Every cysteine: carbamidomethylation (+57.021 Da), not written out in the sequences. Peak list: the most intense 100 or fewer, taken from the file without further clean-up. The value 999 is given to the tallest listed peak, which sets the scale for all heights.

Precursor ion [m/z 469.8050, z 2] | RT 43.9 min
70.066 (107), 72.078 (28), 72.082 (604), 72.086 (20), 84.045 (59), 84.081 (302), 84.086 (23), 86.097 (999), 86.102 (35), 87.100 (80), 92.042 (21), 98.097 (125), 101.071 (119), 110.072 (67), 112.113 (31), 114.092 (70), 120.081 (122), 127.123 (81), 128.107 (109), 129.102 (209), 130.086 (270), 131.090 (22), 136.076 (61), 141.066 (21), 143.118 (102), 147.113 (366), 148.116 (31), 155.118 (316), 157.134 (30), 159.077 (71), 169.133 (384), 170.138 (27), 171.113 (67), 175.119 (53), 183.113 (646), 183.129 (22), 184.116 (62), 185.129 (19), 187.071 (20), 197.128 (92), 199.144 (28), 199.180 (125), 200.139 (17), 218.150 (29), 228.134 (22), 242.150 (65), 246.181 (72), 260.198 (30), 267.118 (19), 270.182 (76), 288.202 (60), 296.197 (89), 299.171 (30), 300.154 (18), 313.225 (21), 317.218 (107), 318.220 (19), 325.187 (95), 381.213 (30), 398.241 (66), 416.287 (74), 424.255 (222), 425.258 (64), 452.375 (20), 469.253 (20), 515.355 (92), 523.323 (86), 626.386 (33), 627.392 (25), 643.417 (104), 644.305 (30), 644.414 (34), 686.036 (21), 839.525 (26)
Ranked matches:
- (+26)-VGLQVVAVK: 0.85
Mods: an acetaldehyde adduct on the N-terminus | Error: -0.6 ppm | Bonds covered: 7 of 8 | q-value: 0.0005 | Protein: 60 kDa heat shock protein, mitochondrial (HSPD1, P10809) | Protein's organism: Homo sapiens | Observed mass: 937.595 Da
Labelled peaks:
147.11,y1
246.18,y2
317.22,y3
416.29,y4
515.36,y5
643.42,y6
183.11,b2
296.20,b3
424.26,b4
523.32,b5
129.10,y1-H2O
130.09,y1-NH3
626.39,y6-NH3
98.10,a1
155.12,a2
143.12,int GL-CO
171.11,int GL
199.14,int VV
200.14,int QV-CO
228.13,int QV
242.15,int LQ
270.18,int VVA
299.17,int GLQ
398.24,int GLQV
72.08,imm V
84.05,imm Q-NH3
84.08,imm K-NH3
86.10,imm L/I
101.07,imm Q
87.10,imm L/I iso1
131.09,y1-NH3 iso1
148.12,y1 iso1
184.12,b2 iso1
318.22,y3 iso1
425.26,b4 iso1
627.39,y6-NH3 iso1
644.41,y6 iso1

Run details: Sample species: Homo sapiens. Experimental condition: strain: Flp-In T-REx HEK293; material: cell lysate; genotype: stable expression of EGFP-CALCOCO1; treatment: bait: EGFP-CALCOCO1; extract: GFP immunoprecipitate. Protease: trypsin. These are HCD spectra acquired on Q Exactive.